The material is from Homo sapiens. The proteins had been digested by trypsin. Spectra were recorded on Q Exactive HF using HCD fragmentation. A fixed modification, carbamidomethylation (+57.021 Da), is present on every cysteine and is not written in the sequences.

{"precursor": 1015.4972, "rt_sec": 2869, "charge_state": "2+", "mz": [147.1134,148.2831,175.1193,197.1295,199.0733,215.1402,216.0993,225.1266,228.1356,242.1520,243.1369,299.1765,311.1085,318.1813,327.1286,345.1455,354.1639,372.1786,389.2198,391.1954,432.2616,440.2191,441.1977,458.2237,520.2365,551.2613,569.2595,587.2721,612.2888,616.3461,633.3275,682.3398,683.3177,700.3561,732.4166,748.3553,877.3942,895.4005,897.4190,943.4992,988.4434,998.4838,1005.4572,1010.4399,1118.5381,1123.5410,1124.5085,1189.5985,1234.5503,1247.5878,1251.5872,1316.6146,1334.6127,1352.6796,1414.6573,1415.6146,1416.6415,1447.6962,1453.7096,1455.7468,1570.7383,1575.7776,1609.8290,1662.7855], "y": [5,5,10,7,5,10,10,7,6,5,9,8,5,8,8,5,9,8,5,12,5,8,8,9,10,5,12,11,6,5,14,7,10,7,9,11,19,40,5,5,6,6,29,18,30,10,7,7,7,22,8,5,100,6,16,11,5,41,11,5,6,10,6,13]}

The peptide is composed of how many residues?
A total of 18 residues.

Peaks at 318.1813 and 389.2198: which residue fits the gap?
A difference of 71.0385 is observed; it matches alanine (A), residue mass 71.0371.

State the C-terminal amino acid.
K, lysine.

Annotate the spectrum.
mz,ion
147.11,y1 +K
612.29,y5
683.32,y6 +A
895.40,y8 +PD
1010.44,y9 +D
1251.59,y11 +QI
1414.66,y12 +Y
1570.74,y13 +K(+27.99)
318.18,b3 +FGI
389.22,b4 +A
616.35,b6 +AK(+27.99)
877.39,y8-H2O
1234.55,y11-NH3
1118.54,b10-NH3
242.15,internal GIA
441.20,internal IDPD

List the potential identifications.
* FGIAAK(+27.99)YQIDPDACFSAK (0.90)